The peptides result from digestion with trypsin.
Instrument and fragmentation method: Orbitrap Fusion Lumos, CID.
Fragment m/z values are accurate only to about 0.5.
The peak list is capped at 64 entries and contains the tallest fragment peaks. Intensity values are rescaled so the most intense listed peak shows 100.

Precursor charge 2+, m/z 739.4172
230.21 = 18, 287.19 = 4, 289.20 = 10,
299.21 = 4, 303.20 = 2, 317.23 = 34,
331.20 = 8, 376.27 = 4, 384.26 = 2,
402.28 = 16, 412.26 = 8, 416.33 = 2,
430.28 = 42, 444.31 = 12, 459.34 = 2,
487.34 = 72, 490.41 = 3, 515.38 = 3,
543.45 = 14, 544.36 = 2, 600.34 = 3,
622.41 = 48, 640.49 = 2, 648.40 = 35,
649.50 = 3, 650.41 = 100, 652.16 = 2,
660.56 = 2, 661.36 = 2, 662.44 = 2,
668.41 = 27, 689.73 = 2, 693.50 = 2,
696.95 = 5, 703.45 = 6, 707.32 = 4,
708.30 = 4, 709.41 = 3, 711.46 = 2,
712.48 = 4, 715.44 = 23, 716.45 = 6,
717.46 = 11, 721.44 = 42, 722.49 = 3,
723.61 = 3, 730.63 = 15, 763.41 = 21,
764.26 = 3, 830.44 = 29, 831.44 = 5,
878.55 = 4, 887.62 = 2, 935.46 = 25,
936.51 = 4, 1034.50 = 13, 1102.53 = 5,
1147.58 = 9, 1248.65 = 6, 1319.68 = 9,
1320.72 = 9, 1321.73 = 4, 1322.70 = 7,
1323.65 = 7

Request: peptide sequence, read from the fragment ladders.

Precursor m/z 739.4172 at 2+ works out to 1476.820 Da neutral mass.

Reading from the C-terminal end, the y series starts at water plus a proton (19.018):
y1 376.27: +357.25 = K(+229.16)
y2 490.41: +114.14 = N
y4 648.40: +157.99 = perhaps A + S, or G + T (order unknown)
y5 763.41: +115.01 = D
y6 878.55: +115.14 = D
y7 935.46: +56.91 = G
y8 1034.50: +99.04 = V
y9 1147.58: +113.08 = L/I
End of the y ladder to MH+: 330.25 = T with the terminal +229.16

b ions in order from the N-terminus, measured from a proton (1.007):
b1 331.20: +330.19 = T with the terminal +229.16
b2 444.31: +113.11 = L/I
b3 543.45: +99.14 = V
b4 600.34: +56.89 = G
b5 715.44: +115.10 = D
b6 830.44: +115.00 = D
b? 1102.53: +272.09 = a gap of unknown composition
Remaining mass between the last b ion and MH+ - H2O: 357.29 = K(+229.16)

From these steps alone: [TMT6plex]-TLVGDD<157.99>NK[TMT6plex]. Each L may be isoleucine.

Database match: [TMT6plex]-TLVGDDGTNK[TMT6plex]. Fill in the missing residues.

157.99 Da is GT, whose residues add up to 158.069.
Its calculated mass is 1476.819 Da, and the precursor gives 1476.820.

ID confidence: 0.99
Identified fragments:
  376.27 y1
  490.41 y2
  648.40 y4
  763.41 y5
  878.55 y6
  935.46 y7
  1034.50 y8
  1147.58 y9
  331.20 b1
  444.31 b2
  543.45 b3
  600.34 b4
  715.44 b5
  830.44 b6
  1102.53 b9
  303.20 a1
  416.33 a2
  515.38 a3
  730.63 prec-H2O++
  544.36 b3 isotope
  649.50 y4 isotope
  716.45 b5 isotope
  764.26 y5 isotope
  831.44 b6 isotope
  936.51 y7 isotope